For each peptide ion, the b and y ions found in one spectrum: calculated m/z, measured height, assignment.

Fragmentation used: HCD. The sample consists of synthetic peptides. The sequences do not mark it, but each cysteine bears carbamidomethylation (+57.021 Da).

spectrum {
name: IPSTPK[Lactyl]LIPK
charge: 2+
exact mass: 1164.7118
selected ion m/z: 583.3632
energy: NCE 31
mz | norm. int. | annotation
147.113 | 0.278 | y1
211.144 | 0.198 | b2
244.166 | 1.000 | y2
298.176 | 0.113 | b3
357.250 | 0.051 | y3
384.255 | 0.098 | y6²⁺
399.224 | 0.045 | b4
434.779 | 0.032 | y7²⁺
470.334 | 0.019 | y4
526.821 | 0.991 | y9²⁺
670.450 | 0.036 | y5
696.393 | 0.146 | b6
767.503 | 0.419 | y6
809.477 | 0.362 | b7
868.550 | 0.167 | y7
922.561 | 0.026 | b8
955.582 | 0.494 | y8
1052.635 | 0.191 | y9
}

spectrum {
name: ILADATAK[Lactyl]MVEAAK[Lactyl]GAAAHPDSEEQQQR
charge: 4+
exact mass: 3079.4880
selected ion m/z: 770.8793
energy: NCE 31
mz | norm. int. | annotation
175.119 | 0.088 | y1
227.175 | 0.202 | b2
298.213 | 0.032 | b3
303.178 | 0.014 | y2
413.239 | 0.105 | b4
428.742 | 0.181 | b8²⁺
431.236 | 0.036 | y3
484.277 | 0.041 | b5
494.263 | 0.008 | b9²⁺
543.797 | 0.032 | b10²⁺
558.749 | 0.047 | y9²⁺
559.295 | 0.154 | y4
575.271 | 0.098 | y15³⁺
585.324 | 0.046 | b6
586.310 | 0.008 | b17³⁺
598.950 | 0.054 | y16³⁺
608.318 | 0.095 | b11²⁺
622.629 | 0.015 | y17³⁺
627.279 | 0.082 | y10²⁺
656.361 | 0.143 | b7
662.797 | 0.010 | y11²⁺
679.355 | 0.055 | b13²⁺
688.337 | 0.033 | y5
698.316 | 0.049 | y12²⁺
733.835 | 0.050 | y13²⁺
755.379 | 0.003 | b22³⁺
762.345 | 1.000 | y14²⁺
809.052 | 0.021 | y21³⁺
817.380 | 0.032 | y6
841.407 | 0.022 | b24³⁺
843.443 | 0.006 | b16²⁺
856.477 | 0.331 | b8
862.403 | 0.518 | y15²⁺
866.414 | 0.009 | y23³⁺
897.922 | 0.436 | y16²⁺
904.412 | 0.127 | y7
933.440 | 0.305 | y17²⁺
987.518 | 0.161 | b9
997.962 | 0.466 | y18²⁺
1019.439 | 0.056 | y8
1047.496 | 0.159 | y19²⁺
1086.586 | 0.080 | b10
1113.016 | 0.061 | y20²⁺
1116.492 | 0.755 | y9
1213.074 | 0.055 | y21²⁺
1215.629 | 0.032 | b11
1248.593 | 0.012 | y22²⁺
1253.551 | 0.116 | y10
1286.666 | 0.017 | b12
1299.117 | 0.012 | y23²⁺
1324.588 | 0.064 | y11
1325.637 | 0.003 | b25²⁺
1357.703 | 0.004 | b13
1392.149 | 0.006 | y25²⁺
1395.625 | 0.036 | y12
1466.662 | 0.006 | y13
1523.683 | 0.017 | y14
1723.799 | 0.008 | y15
}

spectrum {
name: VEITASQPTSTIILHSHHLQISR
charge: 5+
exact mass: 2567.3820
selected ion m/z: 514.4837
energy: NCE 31
mz | norm. int. | annotation
175.119 | 0.062 | y1
229.118 | 0.173 | b2
252.150 | 0.005 | y4²⁺
262.151 | 0.045 | y2
342.202 | 0.052 | b3
377.222 | 0.008 | y6²⁺
409.895 | 0.006 | y10³⁺
443.250 | 0.027 | b4
445.751 | 0.017 | y7²⁺
447.590 | 0.010 | y11³⁺
485.284 | 0.015 | y12³⁺
489.267 | 0.017 | y8²⁺
503.294 | 0.033 | y4
514.287 | 1.000 | b5
518.967 | 0.018 | y13³⁺
547.978 | 0.031 | y14³⁺
557.797 | 0.037 | y9²⁺
581.660 | 0.014 | y15³⁺
601.319 | 0.006 | b6
614.011 | 0.141 | y16³⁺
614.339 | 0.153 | y10²⁺
616.378 | 0.023 | y5
670.881 | 0.053 | y11²⁺
727.423 | 0.003 | y12²⁺
729.378 | 0.010 | b7
753.437 | 0.017 | y6
777.947 | 0.015 | y13²⁺
821.463 | 0.046 | y14²⁺
826.430 | 0.011 | b8
871.987 | 0.033 | y15²⁺
890.495 | 0.007 | y7
920.513 | 0.011 | y16²⁺
977.528 | 0.015 | y8
984.542 | 0.004 | y17²⁺
1114.586 | 0.014 | y9
1115.558 | 0.009 | b11
1227.671 | 0.014 | y10
1228.642 | 0.005 | b12
}

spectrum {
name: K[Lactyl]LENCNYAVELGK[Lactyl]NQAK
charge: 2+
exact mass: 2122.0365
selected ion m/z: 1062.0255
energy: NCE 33
mz | norm. int. | annotation
147.113 | 0.120 | y1
218.150 | 0.197 | y2
314.207 | 0.712 | b2
346.208 | 0.201 | y3
443.250 | 0.557 | b3
460.251 | 0.698 | y4
557.293 | 0.213 | b4
582.771 | 0.056 | b9²⁺
660.367 | 0.194 | y5
717.389 | 1.000 | y6
830.473 | 0.623 | y7
959.516 | 0.815 | y8
1058.584 | 0.518 | y9
1129.621 | 0.605 | y10
1292.684 | 0.226 | y11
1406.727 | 0.151 | y12
}

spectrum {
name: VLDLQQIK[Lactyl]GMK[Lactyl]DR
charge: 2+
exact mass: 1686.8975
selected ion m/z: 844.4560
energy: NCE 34
mz | norm. int. | annotation
175.119 | 0.461 | y1
213.160 | 0.228 | b2
290.146 | 0.104 | y2
328.187 | 0.884 | b3
441.271 | 0.073 | b4
490.262 | 0.216 | y3
569.329 | 0.091 | b5
621.302 | 0.103 | y4
678.324 | 0.929 | y5
697.388 | 0.089 | b6
810.472 | 0.028 | b7
878.440 | 1.000 | y6
991.524 | 0.618 | y7
1119.583 | 0.670 | y8
1247.641 | 0.466 | y9
1360.725 | 0.118 | y10
1475.752 | 0.253 | y11
}

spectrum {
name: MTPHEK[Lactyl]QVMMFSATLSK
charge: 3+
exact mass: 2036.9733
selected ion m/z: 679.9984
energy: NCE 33
mz | norm. int. | annotation
147.113 | 0.375 | y1
233.095 | 0.304 | b2
234.145 | 0.385 | y2
347.229 | 0.194 | y3
377.211 | 0.016 | y7²⁺
398.687 | 0.082 | b6²⁺
448.277 | 0.250 | y4
462.716 | 0.348 | b7²⁺
467.207 | 0.048 | b4
512.250 | 0.156 | b8²⁺
519.314 | 0.216 | y5
577.770 | 0.047 | b9²⁺
596.250 | 0.086 | b5
606.346 | 0.689 | y6
753.414 | 1.000 | y7
796.366 | 0.295 | b6
854.923 | 0.090 | y14²⁺
884.455 | 0.960 | y8
903.450 | 0.112 | y15²⁺
924.424 | 0.713 | b7
1015.495 | 0.671 | y9
1023.493 | 0.643 | b8
1114.563 | 0.128 | y10
1154.533 | 0.236 | b9
1242.622 | 0.039 | y11
1285.574 | 0.070 | b10
1442.738 | 0.024 | y12
1571.781 | 0.018 | y13
}

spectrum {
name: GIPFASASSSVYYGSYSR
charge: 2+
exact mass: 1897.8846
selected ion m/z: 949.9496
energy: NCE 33
mz | norm. int. | annotation
171.113 | 0.028 | b2
175.119 | 0.117 | y1
262.151 | 0.088 | y2
268.166 | 0.053 | b3
425.214 | 0.063 | y3
486.271 | 0.025 | b5
512.246 | 0.040 | y4
569.268 | 0.255 | y5
628.283 | 0.020 | y11²⁺
732.331 | 0.269 | y6
816.370 | 0.025 | y15²⁺
864.897 | 0.091 | y16²⁺
895.394 | 0.448 | y7
994.463 | 0.202 | y8
1081.495 | 0.382 | y9
1168.527 | 0.493 | y10
1255.559 | 0.915 | y11
1326.596 | 0.529 | y12
1413.628 | 1.000 | y13
1484.665 | 0.758 | y14
1631.734 | 0.231 | y15
1728.786 | 0.089 | y16
}

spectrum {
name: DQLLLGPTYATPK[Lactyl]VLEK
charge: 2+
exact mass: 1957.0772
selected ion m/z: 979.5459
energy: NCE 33
mz | norm. int. | annotation
147.113 | 0.048 | y1
244.093 | 0.952 | b2
276.155 | 0.019 | y2
357.177 | 1.000 | b3
389.239 | 0.066 | y3
470.261 | 0.254 | b4
488.308 | 0.067 | y4
583.345 | 0.040 | b5
640.366 | 0.037 | b6
659.866 | 0.020 | y11²⁺
688.424 | 0.014 | y5
785.477 | 0.685 | y6
886.524 | 0.177 | y7
957.562 | 0.158 | y8
1001.530 | 0.013 | b9
1120.625 | 0.098 | y9
1221.672 | 0.041 | y10
1318.725 | 0.363 | y11
1375.747 | 0.630 | y12
1488.831 | 0.196 | y13
1601.915 | 0.038 | y14
1682.936 | 0.009 | b15
1714.999 | 0.008 | y15
}

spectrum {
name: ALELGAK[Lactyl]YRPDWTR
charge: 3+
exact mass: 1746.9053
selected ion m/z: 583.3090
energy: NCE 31
mz | norm. int. | annotation
175.119 | 0.398 | y1
185.128 | 0.576 | b2
276.167 | 0.048 | y2
314.171 | 0.232 | b3
459.750 | 0.008 | b8²⁺
462.246 | 0.194 | y3
484.277 | 0.045 | b5
497.249 | 0.054 | y7²⁺
555.314 | 0.021 | b6
577.273 | 0.046 | y4
597.307 | 0.096 | y8²⁺
632.825 | 0.105 | y9²⁺
661.336 | 1.000 | y10²⁺
674.326 | 0.103 | y5
717.878 | 0.490 | y11²⁺
755.430 | 0.040 | b7
782.399 | 0.639 | y12²⁺
918.493 | 0.016 | b8
}

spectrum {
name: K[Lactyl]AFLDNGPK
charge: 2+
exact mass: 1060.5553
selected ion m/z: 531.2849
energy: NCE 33
mz | norm. int. | annotation
147.113 | 0.036 | y1
244.166 | 0.755 | y2
272.160 | 0.232 | b2
301.187 | 0.110 | y3
395.708 | 0.008 | y7²⁺
415.230 | 0.211 | y4
419.229 | 0.193 | b3
431.227 | 0.072 | y8²⁺
530.257 | 0.173 | y5
532.313 | 0.006 | b4
643.341 | 0.275 | y6
647.340 | 0.009 | b5
761.383 | 0.004 | b6
790.409 | 1.000 | y7
818.404 | 0.010 | b7
861.446 | 0.677 | y8
}

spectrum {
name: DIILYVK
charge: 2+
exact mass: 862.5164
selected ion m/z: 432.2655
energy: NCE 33
mz | norm. int. | annotation
147.113 | 0.743 | y1
229.118 | 0.554 | b2
246.181 | 0.763 | y2
342.202 | 0.092 | b3
409.245 | 0.758 | y3
522.329 | 0.688 | y4
635.413 | 1.000 | y5
}